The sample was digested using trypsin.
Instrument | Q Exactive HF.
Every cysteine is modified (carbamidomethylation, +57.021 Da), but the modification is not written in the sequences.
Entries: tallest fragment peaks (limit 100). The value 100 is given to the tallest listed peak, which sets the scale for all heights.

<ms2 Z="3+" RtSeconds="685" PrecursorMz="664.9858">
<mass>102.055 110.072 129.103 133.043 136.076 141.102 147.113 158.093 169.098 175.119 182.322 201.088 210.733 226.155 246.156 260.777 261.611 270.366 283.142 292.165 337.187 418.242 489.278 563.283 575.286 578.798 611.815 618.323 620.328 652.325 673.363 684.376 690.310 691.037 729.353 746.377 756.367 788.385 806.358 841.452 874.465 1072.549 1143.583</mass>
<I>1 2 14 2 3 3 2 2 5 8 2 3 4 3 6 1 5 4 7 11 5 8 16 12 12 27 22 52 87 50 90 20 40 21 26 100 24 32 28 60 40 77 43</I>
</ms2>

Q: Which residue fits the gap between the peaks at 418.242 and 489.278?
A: Difference 71.036, in line with alanine (A) (residue mass 71.037).

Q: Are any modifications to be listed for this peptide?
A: Yes. On the peptide: cyclisation to pyroglutamate on the N-terminus and oxidation on M10.

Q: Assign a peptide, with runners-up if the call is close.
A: [Gln->pyro-Glu]-QAYKTDPANM[Oxidation]KQEAATAR
Match confidence: secure

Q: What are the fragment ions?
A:
102.055 imm E
136.076 imm Y
158.093 y1-NH3
175.119 y1
246.156 y2
283.142 int. PAN
418.242 y4
489.278 y5
575.286 b5
618.323 y6
620.328 y12-CH4SO(2+)
652.325 y12(2+)
690.310 b6
729.353 y7-NH3
746.377 y7

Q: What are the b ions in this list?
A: b5 and b6.

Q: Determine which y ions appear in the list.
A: y1, y2, y4, y5, y6, y7 and y12.

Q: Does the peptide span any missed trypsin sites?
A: 2, after K4 and K11.

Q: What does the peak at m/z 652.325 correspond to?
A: m/z: 652.325 | Ion: y12(2+) | Description: the last 12 residues (PANMKQEAATAR), charge 2+